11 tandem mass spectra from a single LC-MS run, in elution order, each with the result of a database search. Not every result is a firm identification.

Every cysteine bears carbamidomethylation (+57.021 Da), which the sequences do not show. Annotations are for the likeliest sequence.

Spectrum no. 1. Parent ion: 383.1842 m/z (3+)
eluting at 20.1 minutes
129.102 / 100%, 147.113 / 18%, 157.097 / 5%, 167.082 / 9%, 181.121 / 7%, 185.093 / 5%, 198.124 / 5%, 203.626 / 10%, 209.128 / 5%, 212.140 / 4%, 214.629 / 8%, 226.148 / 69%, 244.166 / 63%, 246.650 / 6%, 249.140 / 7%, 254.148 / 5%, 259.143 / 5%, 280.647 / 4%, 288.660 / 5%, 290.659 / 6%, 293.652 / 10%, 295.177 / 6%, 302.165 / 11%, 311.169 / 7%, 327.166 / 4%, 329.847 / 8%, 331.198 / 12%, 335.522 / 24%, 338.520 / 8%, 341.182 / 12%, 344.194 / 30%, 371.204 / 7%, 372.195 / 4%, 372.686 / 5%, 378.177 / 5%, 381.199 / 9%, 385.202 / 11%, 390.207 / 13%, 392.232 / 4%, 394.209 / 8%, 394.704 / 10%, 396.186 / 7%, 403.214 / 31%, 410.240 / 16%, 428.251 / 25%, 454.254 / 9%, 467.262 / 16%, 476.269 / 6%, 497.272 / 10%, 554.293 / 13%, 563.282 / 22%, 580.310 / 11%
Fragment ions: 147.113 y1 +K, 244.166 y2 +P, 331.198 y3 +S, 428.251 y4 +P, 214.629 y4(2+), 129.102 y1-18, 157.097 y3-18(2+), 410.240 y4-18, 497.272 y5-98, 249.140 y5-98(2+)
Possible peptides: {"LPSSPAS(ph)PSPK": "more likely than not", "LPSS(ph)PASPSPK": "less likely"}
These differ only in where the modification sits.
Organism: Homo sapiens

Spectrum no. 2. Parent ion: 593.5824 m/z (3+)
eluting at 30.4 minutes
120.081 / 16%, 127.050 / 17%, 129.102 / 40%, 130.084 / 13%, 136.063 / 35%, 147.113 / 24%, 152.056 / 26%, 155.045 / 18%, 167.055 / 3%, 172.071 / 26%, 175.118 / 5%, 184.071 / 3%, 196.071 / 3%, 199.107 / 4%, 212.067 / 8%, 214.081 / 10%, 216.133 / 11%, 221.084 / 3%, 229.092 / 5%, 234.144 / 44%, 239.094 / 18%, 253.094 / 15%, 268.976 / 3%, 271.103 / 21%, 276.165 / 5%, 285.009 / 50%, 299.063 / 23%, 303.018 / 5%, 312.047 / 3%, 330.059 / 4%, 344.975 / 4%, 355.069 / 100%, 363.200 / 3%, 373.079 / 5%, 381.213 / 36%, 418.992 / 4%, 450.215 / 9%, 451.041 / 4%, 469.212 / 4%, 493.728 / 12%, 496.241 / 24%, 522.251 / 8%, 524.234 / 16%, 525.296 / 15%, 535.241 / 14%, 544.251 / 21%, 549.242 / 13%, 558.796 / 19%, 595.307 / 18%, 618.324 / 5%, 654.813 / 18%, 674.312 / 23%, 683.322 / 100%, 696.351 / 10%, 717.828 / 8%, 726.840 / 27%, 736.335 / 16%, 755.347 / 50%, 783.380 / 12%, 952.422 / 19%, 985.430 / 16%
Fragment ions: 147.113 y1 +K, 234.144 y2 +S, 381.213 y3 +F, 496.241 y4 +D, 595.307 y5 +V, 696.351 y6 +T, 783.380 y7 +S, 172.071 b2 +GN, 229.092 b3 +G, 129.102 y1-18, 130.084 y1-17, 216.133 y2-18, 363.200 y3-18, 654.813 y12-98(2+), 683.322 y13-98(2+), 726.840 y14-98(2+), 755.347 y15-98(2+), 155.045 b2-17, 212.067 b3-17, 120.081 imm F
Possible peptides: {"GNGSGGS(ph)RENSTVDFSK": "more likely than not", "GNGSGGSRENS(ph)TVDFSK": "less likely"}
These differ only in where the modification sits.
Organism: Homo sapiens

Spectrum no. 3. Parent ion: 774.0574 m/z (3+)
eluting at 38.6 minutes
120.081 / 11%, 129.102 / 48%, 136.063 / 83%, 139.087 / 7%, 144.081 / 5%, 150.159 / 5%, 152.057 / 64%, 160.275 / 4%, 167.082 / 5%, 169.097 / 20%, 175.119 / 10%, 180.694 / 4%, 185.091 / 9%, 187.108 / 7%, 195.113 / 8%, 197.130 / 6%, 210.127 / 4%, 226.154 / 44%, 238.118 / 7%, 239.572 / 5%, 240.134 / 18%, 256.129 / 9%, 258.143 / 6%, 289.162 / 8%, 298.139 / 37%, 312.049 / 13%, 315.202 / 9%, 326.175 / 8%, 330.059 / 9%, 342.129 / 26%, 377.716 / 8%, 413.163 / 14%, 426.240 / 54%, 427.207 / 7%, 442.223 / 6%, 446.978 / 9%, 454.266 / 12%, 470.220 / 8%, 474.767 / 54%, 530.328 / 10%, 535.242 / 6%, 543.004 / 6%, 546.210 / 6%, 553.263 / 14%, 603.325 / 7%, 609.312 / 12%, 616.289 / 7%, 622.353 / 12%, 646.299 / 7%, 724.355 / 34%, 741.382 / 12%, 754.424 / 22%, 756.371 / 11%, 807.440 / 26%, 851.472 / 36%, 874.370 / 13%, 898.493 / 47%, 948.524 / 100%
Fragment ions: 175.119 y1 +R, 754.424 y8, 377.716 y8(2+), 851.472 y9 +P, 426.240 y9(2+), 948.524 y10 +P, 474.767 y10(2+), 807.440 y17(2+), 427.207 b4, 898.493 y19-98(2+), 609.312 b6-98, 238.118 int. ASP-18, 240.134 int. PAA, 256.129 int. ASP, 120.081 imm F
Possible peptides: {"FAAHIS(ph)PAQGSPKPPPAASPGVR": "highly likely"}
PTMs: phosphorylation on S6; Monoisotopic mass: 2319.1525 Da; Matched intensity: 40%; Backbone bonds with an ion: 6 of 22; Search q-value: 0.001; Organism: Homo sapiens

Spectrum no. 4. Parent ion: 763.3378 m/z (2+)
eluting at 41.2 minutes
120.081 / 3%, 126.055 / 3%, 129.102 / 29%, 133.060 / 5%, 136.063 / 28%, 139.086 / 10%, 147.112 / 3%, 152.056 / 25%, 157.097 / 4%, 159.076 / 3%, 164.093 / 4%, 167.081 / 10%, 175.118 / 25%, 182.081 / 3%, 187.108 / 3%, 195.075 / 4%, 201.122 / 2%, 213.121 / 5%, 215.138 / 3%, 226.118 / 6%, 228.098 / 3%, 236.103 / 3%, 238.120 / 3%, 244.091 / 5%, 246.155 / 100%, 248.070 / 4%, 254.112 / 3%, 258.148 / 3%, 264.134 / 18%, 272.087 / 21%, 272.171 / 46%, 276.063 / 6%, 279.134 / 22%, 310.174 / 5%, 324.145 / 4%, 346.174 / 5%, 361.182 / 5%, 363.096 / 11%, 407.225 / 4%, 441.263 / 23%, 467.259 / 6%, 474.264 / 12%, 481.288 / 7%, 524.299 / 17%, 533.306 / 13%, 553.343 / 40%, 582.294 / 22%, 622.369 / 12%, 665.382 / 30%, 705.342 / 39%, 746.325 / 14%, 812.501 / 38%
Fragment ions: 175.118 y1 +R, 246.155 y2 +A, 361.182 y3 +D, 474.264 y4 +L, 812.501 y7 +PLK, 582.294 y10(2+) +PSS(ph), 276.063 b2 +DC, 363.096 b3 +S, 441.263 y8-98(2+), 533.306 y10-98(2+), 248.070 a2
Possible peptides: {"DCSPSS(ph)PLKLDAR": "highly likely"}
PTMs: phosphorylation on S6; Monoisotopic mass: 1524.6644 Da; Matched intensity: 36%; Backbone bonds with an ion: 7 of 12; Organism: Homo sapiens

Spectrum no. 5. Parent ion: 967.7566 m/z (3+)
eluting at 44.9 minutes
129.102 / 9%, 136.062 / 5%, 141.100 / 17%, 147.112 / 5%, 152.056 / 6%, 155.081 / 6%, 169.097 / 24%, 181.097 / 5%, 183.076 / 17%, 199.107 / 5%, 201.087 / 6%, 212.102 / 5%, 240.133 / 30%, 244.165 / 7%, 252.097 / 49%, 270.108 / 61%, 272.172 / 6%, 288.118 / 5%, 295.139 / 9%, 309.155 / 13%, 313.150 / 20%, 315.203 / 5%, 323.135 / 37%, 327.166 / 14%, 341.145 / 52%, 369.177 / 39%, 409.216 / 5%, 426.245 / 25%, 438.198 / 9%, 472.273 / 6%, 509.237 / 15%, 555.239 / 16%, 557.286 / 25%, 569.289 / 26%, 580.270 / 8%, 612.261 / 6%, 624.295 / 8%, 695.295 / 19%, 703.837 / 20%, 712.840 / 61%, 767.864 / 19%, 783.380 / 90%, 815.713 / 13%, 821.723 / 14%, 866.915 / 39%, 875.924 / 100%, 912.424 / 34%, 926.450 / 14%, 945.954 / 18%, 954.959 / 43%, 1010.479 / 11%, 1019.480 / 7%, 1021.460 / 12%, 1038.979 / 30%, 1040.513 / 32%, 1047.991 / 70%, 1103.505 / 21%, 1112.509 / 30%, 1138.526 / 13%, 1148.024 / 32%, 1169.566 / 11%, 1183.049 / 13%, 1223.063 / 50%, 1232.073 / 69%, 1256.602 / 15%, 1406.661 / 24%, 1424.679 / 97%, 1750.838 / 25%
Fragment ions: 272.172 y2 +PR, 426.245 y4 +PG, 557.286 y5 +M, 783.380 y7 +PE, 912.424 y8 +E, 1040.513 y9 +K, 1169.566 y10 +E, 1256.602 y11 +S, 1424.679 y13 +PA, 712.840 y13(2+), 1750.838 y16 +PTQ, 875.924 y16(2+), 926.450 y17(2+) +T, 954.959 y18(2+) +G, 1019.480 y19(2+) +E, 1047.991 y20(2+) +G, 1112.509 y21(2+) +E, 1148.024 y22(2+) +A, 1232.073 y24(2+) +PA, 201.087 b2 +(ac)-SA, 409.216 y4-17, 1406.661 y13-18, 703.837 y13-18(2+), 767.864 y14-18(2+), 866.915 y16-18(2+), 945.954 y18-18(2+), 1010.479 y19-18(2+), 1038.979 y20-18(2+), 1103.505 y21-18(2+), 1223.063 y24-18(2+), 183.076 b2-18, 270.108 b3-98, 341.145 b4-98, 438.198 b5-98, 509.237 b6-98, 580.270 b7-98, 155.081 int. PG, 169.097 int. AP, 181.097 int. TP-18, 199.107 int. TP, 240.133 int. APA, 288.118 int. EGT, 309.155 int. PTQ-18, 327.166 int. PTQ, 369.177 int. PAAE, 555.239 int. PAAEGE
Possible peptides: {"(ac)-SAS(ph)APAAEGEGTPTQPASEKEPEMPGPR": "highly likely", "(ac)-S(ph)ASAPAAEGEGTPTQPASEKEPEMPGPR": "less likely"}
These differ only in where the modification sits.
PTMs: acetylation on the N-terminus and phosphorylation on S3; Monoisotopic mass: 2900.2535 Da; Matched intensity: 82%; Backbone bonds with an ion: 18 of 27; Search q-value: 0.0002; Organism: Homo sapiens

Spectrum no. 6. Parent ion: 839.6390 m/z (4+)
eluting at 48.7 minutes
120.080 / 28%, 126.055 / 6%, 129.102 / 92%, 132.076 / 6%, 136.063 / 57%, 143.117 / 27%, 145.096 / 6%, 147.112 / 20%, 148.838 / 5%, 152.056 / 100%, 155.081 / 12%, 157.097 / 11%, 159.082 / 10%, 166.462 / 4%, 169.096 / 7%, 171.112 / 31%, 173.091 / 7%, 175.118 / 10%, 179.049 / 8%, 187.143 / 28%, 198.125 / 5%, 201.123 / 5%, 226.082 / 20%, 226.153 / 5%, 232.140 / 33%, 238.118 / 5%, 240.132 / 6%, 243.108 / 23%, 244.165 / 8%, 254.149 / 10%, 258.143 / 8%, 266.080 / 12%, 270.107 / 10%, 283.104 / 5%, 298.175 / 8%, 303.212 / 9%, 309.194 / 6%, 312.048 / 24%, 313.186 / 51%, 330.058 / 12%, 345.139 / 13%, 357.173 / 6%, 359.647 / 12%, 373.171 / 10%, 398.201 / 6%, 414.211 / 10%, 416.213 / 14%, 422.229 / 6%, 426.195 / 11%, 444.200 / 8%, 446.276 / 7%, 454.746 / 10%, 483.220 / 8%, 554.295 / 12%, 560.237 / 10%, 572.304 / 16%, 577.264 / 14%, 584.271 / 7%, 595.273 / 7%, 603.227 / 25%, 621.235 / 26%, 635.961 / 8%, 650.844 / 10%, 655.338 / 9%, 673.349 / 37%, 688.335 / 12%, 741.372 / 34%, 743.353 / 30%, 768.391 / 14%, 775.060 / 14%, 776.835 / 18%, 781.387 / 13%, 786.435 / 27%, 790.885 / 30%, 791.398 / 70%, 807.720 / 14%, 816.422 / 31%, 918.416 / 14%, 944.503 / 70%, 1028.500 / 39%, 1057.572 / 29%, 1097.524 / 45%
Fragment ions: 147.112 y1 +K, 416.213 b4, 572.304 b6 +GV, 673.349 b7 +T, 786.435 b8 +L, 944.503 b10 +TG, 129.102 y1-18, 258.143 y2-18, 595.273 y5-18, 398.201 b4-18, 554.295 b6-18, 655.338 b7-18
Possible peptides: {"KATDGVTLTGINQTGDQS(ph)LPS(ph)KPSSVSSYEK": "less likely", "KATDGVTLTGINQTGDQSLPSKPS(ph)SVS(ph)SYEK": "less likely", "KATDGVTLTGINQT(ph)GDQS(ph)LPSKPSSVSSYEK": "less likely", "KATDGVTLTGINQTGDQSLPSKPSS(ph)VS(ph)SYEK": "less likely"}
These differ only in where the modification sits.

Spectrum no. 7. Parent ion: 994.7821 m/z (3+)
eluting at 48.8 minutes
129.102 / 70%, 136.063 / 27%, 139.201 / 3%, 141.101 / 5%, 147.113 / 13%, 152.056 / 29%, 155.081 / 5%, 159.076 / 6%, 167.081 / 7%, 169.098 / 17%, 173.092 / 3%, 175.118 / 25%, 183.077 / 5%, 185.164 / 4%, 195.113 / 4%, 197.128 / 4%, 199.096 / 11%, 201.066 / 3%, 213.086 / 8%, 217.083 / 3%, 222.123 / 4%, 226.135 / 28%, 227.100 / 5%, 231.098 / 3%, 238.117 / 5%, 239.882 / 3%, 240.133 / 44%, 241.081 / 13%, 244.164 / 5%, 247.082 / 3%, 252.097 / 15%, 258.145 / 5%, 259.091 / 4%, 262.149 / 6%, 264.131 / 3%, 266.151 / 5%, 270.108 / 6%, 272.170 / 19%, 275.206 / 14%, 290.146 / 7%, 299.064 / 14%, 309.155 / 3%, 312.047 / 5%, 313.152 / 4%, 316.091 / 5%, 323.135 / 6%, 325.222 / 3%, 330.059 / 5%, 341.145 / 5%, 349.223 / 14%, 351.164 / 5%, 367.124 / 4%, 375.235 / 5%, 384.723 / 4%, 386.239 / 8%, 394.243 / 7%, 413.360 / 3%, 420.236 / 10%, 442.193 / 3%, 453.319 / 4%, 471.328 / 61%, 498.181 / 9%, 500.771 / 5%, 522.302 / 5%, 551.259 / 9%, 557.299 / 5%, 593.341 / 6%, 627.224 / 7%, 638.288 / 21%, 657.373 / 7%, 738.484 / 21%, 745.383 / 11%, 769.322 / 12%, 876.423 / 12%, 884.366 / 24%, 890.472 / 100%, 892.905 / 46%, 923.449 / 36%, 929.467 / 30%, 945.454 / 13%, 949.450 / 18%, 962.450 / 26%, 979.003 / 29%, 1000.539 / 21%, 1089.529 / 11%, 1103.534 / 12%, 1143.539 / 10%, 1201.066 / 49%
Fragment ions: 175.118 y1 +R, 262.149 y2 +S, 375.235 y3 +L, 522.302 y4 +F, 593.341 y5 +A, 890.472 y8 +PEA, 258.145 b2 +KE, 386.239 b3 +K, 745.383 b13(2+), 240.133 b2-18
Possible peptides: {"KEKPELSEPSHLNGPS(ph)S(ph)DPEAAFLSR": "more likely than not", "KEKPELS(ph)EPS(ph)HLNGPSSDPEAAFLSR": "less likely"}
These differ only in where the modification sits.
Organism: Homo sapiens

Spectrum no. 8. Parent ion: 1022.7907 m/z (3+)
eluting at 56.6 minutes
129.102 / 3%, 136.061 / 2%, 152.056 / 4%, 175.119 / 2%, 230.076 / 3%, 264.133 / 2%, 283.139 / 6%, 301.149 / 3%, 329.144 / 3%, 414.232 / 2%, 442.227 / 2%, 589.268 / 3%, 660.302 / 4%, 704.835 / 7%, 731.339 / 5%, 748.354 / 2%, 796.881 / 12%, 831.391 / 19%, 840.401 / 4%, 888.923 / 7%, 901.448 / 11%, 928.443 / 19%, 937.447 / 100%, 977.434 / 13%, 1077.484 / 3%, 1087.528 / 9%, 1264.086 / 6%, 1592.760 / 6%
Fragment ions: 175.119 y1 +R, 589.268 y7, 660.302 y8 +A, 731.339 y9 +A, 901.448 y11 +GL, 1087.528 y12 +W, 704.835 y15(2+) +PSH, 748.354 y16(2+) +S, 1592.760 y17 +P, 796.881 y17(2+), 840.401 y18(2+) +S, 888.923 y19(2+) +P, 937.447 y20(2+) +P, 230.076 b3 +GDG, 329.144 b4 +V, 442.227 b5 +L, 831.391 y18-18(2+), 928.443 y20-18(2+), 1264.086 y27-98(2+), 301.149 a4, 414.232 a5
Possible peptides: {"GDGVLDS(ph)PDSGLPPSPSPSHWGLAAGGGGGER": "about even", "GDGVLDSPDSGLPPS(ph)PSPSHWGLAAGGGGGER": "less likely", "GDGVLDSPDS(ph)GLPPSPSPSHWGLAAGGGGGER": "less likely"}
These differ only in where the modification sits.
Organism: Homo sapiens

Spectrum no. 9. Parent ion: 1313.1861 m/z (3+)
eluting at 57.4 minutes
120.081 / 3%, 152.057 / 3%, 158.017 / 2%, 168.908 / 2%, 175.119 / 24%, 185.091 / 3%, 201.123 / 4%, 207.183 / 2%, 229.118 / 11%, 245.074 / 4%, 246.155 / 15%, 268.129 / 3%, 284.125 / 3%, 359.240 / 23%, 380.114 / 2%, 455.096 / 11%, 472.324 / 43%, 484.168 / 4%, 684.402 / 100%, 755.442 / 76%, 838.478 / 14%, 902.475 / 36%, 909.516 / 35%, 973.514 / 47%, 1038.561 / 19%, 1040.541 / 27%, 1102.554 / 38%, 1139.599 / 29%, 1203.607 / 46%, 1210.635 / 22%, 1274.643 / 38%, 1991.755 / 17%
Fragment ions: 175.119 y1 +R, 246.155 y2 +A, 359.240 y3 +L, 472.324 y4 +I, 684.402 y6 +PD, 755.442 y7 +A, 902.475 y8 +M(ox), 973.514 y9 +A, 1102.554 y10 +E, 1203.607 y11 +T, 1274.643 y12 +A, 229.118 b2 +ID, 838.478 y8-64, 909.516 y9-64, 1038.561 y10-64, 1139.599 y11-64, 1210.635 y12-64, 201.123 a2, 185.091 int. PS, 245.074 int. DE, 284.125 int. APD
Possible peptides: {"IDEPST(ph)PYHSMMGDDEDACSDTEATEAM(ox)APDILAR": "less likely", "IDEPSTPYHSMMGDDEDACS(ph)DTEATEAM(ox)APDILAR": "less likely", "IDEPS(ph)TPYHSMMGDDEDACSDTEATEAM(ox)APDILAR": "less likely", "IDEPSTPYHS(ph)MMGDDEDACSDTEATEAM(ox)APDILAR": "less likely"}
These differ only in where the modification sits.
Organism: Homo sapiens

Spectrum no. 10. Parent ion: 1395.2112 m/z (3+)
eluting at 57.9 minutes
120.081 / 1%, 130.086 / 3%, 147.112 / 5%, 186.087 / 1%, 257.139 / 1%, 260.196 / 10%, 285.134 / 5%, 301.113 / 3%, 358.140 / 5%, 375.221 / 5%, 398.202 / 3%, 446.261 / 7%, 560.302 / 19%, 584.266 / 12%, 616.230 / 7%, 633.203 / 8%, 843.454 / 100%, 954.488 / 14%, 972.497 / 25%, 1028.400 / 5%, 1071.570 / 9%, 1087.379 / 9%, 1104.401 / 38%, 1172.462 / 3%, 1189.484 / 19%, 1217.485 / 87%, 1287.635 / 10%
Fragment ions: 147.112 y1 +K, 260.196 y2 +L, 375.221 y3 +D, 446.261 y4 +A, 560.302 y5 +N, 843.454 y8 +PSV, 972.497 y9 +E, 1071.570 y10 +V, 1287.635 y12 +SE, 285.134 b2 +HF, 616.230 b5 +SED, 1104.401 b9, 1217.485 b10 +I, 130.086 y1-17, 954.488 y9-18, 1087.379 b9-17, 257.139 a2, 1189.484 a10, 186.087 int. NA, 301.113 int. NAD, 358.140 int. PME, 398.202 int. PSVN, 584.266 int. PSVNAD, 633.203 int. PMECD, 120.081 imm F
Possible peptides: {"HFSEDNNEMIPMECDSFCS(ph)DQNESEVEPSVNADLK": "about even", "HFSEDNNEMIPMECDS(ph)FCSDQNESEVEPSVNADLK": "about even"}
These differ only in where the modification sits.
Organism: Homo sapiens

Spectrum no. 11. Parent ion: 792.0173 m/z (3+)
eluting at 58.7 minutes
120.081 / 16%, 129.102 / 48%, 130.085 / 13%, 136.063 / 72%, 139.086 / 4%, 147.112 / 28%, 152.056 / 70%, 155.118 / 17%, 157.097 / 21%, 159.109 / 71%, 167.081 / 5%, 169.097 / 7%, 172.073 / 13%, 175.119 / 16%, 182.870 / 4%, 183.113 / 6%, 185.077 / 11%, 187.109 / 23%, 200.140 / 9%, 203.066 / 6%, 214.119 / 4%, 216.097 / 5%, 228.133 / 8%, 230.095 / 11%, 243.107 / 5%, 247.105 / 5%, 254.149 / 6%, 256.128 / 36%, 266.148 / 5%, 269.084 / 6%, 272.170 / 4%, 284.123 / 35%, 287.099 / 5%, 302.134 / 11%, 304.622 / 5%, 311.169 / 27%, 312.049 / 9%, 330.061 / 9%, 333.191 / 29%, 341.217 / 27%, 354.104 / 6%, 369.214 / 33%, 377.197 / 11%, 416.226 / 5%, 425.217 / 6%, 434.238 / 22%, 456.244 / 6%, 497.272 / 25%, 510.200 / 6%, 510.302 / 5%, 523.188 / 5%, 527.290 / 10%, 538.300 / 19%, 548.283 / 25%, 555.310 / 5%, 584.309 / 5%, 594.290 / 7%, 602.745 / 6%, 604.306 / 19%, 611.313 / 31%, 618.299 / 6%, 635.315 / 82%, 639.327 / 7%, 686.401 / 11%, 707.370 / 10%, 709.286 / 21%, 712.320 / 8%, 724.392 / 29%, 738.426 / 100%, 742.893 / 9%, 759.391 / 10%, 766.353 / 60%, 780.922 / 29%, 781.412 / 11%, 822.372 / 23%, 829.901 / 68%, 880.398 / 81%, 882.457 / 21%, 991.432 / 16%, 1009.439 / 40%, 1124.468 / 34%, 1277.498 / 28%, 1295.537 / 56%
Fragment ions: 147.112 y1 +K, 333.191 y2 +W, 434.238 y3 +T, 548.283 y4 +N, 635.315 y5 +S, 766.353 y6 +M, 880.398 y7 +N, 1009.439 y8 +E, 1124.468 y9 +D, 1295.537 y11 +GN, 187.109 b2 +SV, 354.104 b3 +S(ph), 709.286 b6 +IQN, 822.372 b7 +I, 129.102 y1-18, 130.085 y1-17, 416.226 y3-18, 991.432 y8-18, 169.097 b2-18, 256.128 b3-98, 369.214 b4-98, 497.272 b5-98, 611.313 b6-98, 724.392 b7-98, 882.457 b9-98, 157.097 int. GV, 172.073 int. GN, 200.140 int. NI-28, 214.119 int. GVG, 216.097 int. NT, 228.133 int. NI, 243.107 int. QN, 287.099 int. GND, 523.188 int. S(ph)IQN
Possible peptides: {"SVS(ph)IQNITGVGNDENMSNTWK": "highly likely", "S(ph)VSIQNITGVGNDENMSNTWK": "less likely"}
These differ only in where the modification sits.
PTMs: phosphorylation on S3; Monoisotopic mass: 2373.0308 Da; Matched intensity: 50%; Backbone bonds with an ion: 14 of 20; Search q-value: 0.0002; Organism: Homo sapiens

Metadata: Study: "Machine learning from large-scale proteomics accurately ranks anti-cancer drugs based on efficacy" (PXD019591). Sampled organism(s): Homo sapiens. Experimental condition: material: cancer cell line. Proteins were cut into peptides with trypsin. Measurements were performed with Q Exactive Plus as the instrument.